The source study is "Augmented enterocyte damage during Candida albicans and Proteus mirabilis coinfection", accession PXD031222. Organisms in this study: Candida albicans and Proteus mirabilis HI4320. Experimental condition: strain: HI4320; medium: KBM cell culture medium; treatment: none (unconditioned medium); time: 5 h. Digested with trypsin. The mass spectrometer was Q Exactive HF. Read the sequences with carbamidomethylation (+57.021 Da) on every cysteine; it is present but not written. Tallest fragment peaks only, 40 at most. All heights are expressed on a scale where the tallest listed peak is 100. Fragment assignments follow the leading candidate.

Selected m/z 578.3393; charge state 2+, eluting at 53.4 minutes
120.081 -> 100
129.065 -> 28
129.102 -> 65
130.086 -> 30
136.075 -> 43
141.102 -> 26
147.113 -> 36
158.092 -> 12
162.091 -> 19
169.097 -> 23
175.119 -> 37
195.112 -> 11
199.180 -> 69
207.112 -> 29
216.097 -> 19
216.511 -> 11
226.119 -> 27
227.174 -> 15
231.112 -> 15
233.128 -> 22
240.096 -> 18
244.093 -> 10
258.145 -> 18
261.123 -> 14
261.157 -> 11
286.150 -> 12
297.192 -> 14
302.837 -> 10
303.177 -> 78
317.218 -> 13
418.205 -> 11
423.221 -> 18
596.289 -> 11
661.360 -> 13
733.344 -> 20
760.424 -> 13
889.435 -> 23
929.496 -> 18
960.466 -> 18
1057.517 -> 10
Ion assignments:
129.10 y1-18
130.09 y1-17
147.11 y1
199.18 a2
227.17 b2
317.22 y3
929.50 y9
Putative peptide: IIADINAQGIK (very likely, 90%)
Modifications: none; Precursor mass error: -1.6 ppm; Bond coverage: 3 of 10; From protein: Exported protein (PMI3391, B4F292); Location: 588-598; Protein's organism: Proteus mirabilis; Observed mass: 1154.664 Da